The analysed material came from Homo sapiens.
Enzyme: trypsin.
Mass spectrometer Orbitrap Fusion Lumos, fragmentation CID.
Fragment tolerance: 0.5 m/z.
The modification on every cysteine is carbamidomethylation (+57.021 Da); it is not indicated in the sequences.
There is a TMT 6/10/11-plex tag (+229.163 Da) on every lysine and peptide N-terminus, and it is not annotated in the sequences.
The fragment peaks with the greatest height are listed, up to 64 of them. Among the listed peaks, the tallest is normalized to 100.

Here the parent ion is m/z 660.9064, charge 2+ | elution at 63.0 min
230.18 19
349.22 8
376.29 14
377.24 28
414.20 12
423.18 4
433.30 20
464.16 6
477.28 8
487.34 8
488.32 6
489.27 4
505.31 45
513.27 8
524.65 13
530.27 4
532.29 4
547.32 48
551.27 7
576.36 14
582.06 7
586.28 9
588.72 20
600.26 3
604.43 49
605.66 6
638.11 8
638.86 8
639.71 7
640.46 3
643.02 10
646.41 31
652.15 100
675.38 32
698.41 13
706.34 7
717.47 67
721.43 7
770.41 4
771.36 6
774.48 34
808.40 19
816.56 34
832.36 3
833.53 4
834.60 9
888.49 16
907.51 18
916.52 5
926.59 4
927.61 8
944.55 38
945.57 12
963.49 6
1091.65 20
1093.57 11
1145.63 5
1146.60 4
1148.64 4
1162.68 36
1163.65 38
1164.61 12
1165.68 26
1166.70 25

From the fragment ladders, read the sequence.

Precursor m/z = 660.9064, charge = 2+, neutral mass = 1319.798 Da.

y ladder as read from the C-terminus, with water plus a proton (19.018) as the base:
y1 376.29: +357.27 = K(+229.16)
y2 433.30: +57.01 = G
y3 547.32: +114.02 = N
y4 646.41: +99.09 = V
y5 717.47: +71.06 = A
y6 816.56: +99.09 = V
y7 944.55: +127.99 = Q
Step from the last y ion to MH+: 376.26 = F with the terminal +229.16

b series, read from the N-terminus, starting from a proton (1.007):
b1 377.24: +376.23 = F with the terminal +229.16
b2 505.31: +128.07 = Q
b3 604.43: +99.12 = V
b4 675.38: +70.95 = A
b5 774.48: +99.10 = V
b6 888.49: +114.01 = N
b7 945.57: +57.08 = G
From the end of the b ladder to the whole peptide (MH+, less water): 357.22 = K(+229.16)

The peptide comes out as FQVAVNGK, calculated mass 1319.797 Da.

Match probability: 99%
Annotation: 652.15 [precursor-H2O^2], 717.47 [y5], 604.43 [b3], 547.32 [y3], 505.31 [b2], 944.55 [y7], 774.48 [b5], 816.56 [y6], 675.38 [b4], 646.41 [y4], 377.24 [b1], 433.30 [y2], 888.49 [b6], 576.36 [a3], 376.29 [y1], 945.57 [b7], 586.28 [b3-H2O], 349.22 [a1], 487.34 [b2-H2O], 927.61 [b7-H2O or y7-NH3], 477.28 [a2], 926.59 [y7-H2O], 530.27 [y3-NH3]